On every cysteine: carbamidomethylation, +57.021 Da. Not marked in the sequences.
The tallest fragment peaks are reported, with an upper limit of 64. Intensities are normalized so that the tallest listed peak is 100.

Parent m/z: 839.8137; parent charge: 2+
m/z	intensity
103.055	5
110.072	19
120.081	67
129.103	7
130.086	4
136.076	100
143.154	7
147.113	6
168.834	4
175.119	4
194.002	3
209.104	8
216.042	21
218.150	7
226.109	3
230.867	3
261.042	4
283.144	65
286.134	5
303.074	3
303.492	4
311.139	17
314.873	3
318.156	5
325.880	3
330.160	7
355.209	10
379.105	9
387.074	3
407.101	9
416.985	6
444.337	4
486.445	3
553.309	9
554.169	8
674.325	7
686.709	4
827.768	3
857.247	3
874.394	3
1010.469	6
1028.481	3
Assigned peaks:
- 147.11: y1
- 218.15: y2
- 355.21: y3
- 553.31: y5
- 311.14: b2
- 554.17: b3
- 129.10: y1-H2O
- 130.09: y1-NH3
- 283.14: a2
- 209.10: internal HA
- 379.11: internal YY[Phospho]-CO
- 407.10: internal YY[Phospho]
- 110.07: immonium H
- 120.08: immonium F
- 136.08: immonium Y
- 216.04: immonium Y(ph)
Suggested sequence: FYY[Phospho]SSGSSS[Phospho]PTHAK (45%); else FYY[Phospho]SSGSS[Phospho]SPTHAK (15%); else FYY[Phospho]SSGS[Phospho]SSPTHAK (10%); else FYY[Phospho]SS[Phospho]GSSSPTHAK (10%)
Positional isomers that this scan does not fully resolve.
Neutral mass: 1677.613 Da

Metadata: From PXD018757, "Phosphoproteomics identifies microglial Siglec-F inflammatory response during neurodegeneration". The sample was prepared from Mus musculus. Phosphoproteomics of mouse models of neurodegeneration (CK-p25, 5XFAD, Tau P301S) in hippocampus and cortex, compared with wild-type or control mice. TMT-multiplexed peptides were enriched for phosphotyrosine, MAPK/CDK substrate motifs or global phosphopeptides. The sample: method: TMT labelled, phosphopeptide enrichment, LC-MS/MS; extract: phosphotyrosine enrichment. The protease used was trypsin. Ions fragmented via HCD.